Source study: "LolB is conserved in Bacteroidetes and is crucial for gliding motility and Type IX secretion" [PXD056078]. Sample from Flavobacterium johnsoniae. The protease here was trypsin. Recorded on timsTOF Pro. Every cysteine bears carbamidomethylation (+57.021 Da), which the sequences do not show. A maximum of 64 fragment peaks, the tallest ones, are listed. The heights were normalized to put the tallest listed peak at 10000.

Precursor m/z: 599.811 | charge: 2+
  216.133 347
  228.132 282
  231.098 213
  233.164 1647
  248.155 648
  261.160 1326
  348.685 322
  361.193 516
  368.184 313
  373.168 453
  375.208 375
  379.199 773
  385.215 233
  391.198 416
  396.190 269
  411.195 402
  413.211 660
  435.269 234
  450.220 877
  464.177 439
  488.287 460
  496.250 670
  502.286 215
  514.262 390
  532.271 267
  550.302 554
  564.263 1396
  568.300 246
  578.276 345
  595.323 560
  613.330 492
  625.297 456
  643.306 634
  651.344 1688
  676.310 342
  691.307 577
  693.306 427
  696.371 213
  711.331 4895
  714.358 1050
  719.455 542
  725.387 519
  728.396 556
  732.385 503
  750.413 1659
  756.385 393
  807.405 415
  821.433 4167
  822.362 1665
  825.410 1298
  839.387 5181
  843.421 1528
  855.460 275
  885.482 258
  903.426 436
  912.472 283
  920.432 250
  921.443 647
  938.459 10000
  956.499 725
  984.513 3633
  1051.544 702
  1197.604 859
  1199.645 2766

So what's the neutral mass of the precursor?
The neutral mass is 1197.607 Da, from (m/z − 1.00728) × 2.

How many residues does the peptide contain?
A total of 10 residues.

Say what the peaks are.
y4+ at 450.22; y5+ +N at 564.26; y6+ +F at 711.33; y7+ +Q at 839.39; y8+ +V at 938.46; y9+ +I at 1051.54; b2+ +FI at 261.16; b4+ +VQ at 488.29; y7-NH3+ at 822.36; y7-H2O++ at 411.20; a2+ at 233.16; internal-FNSD at 464.18

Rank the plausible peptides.
FIVQFNSDTK (99%)
Further peaks fit a co-eluting peptide: SKYAVTDLFR, charge 2, m/z 600.32; its peaks: b2+ at 216.13; b3+ at 379.20; y3+ at 435.27; y4+ at 550.30; y5+ at 651.34; y6+ at 750.41; y8+ at 984.51